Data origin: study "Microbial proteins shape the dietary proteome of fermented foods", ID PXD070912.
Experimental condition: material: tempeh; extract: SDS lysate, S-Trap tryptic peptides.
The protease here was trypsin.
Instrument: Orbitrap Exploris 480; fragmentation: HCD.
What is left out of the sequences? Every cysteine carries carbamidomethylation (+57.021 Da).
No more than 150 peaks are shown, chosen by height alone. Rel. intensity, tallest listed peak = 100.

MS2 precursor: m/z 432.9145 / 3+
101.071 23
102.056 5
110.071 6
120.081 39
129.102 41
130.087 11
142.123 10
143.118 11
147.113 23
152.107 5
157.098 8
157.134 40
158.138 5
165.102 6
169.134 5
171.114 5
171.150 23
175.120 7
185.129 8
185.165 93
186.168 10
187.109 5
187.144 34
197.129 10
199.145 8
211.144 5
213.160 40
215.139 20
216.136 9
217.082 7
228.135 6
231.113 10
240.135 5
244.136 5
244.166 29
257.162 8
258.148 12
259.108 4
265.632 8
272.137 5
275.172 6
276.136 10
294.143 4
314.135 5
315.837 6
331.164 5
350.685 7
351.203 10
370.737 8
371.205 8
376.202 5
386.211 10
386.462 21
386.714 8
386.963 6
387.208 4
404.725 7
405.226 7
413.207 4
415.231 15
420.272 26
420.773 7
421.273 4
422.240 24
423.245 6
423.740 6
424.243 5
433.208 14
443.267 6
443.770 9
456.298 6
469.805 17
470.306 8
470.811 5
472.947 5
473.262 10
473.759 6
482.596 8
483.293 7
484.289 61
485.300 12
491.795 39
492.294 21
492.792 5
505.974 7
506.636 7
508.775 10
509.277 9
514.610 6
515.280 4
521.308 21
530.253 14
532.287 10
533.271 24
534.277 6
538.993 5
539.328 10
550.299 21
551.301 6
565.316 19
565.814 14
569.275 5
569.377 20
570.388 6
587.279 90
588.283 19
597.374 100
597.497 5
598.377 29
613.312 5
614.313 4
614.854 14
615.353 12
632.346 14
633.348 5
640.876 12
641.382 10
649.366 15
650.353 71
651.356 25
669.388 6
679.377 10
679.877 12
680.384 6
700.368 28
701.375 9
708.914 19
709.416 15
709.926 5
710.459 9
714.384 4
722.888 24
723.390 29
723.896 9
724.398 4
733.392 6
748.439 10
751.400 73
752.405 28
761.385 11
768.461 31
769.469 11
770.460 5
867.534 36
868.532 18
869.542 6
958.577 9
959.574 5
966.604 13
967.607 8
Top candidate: DRVIILGDGNPK [near certain, 99%]
Mods: none; Error: +1.5 ppm; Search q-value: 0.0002
Fragment ions: 597.374 = b5; 587.279 = y6; 484.289 = b4; 129.102 = y1-H2O; 598.377 = b5 13C; 244.166 = y2; 700.368 = y7; 147.113 = y1; 569.377 = a5; 588.283 = y6 13C; 415.231 = y4; 530.253 = y5; 130.087 = y1-NH3; 701.375 = y7 13C; 710.459 = b6; 265.632 = y5++; 371.205 = b3; 350.685 = y7++; 272.137 = b2; 569.275 = y6-H2O; 294.143 = y6++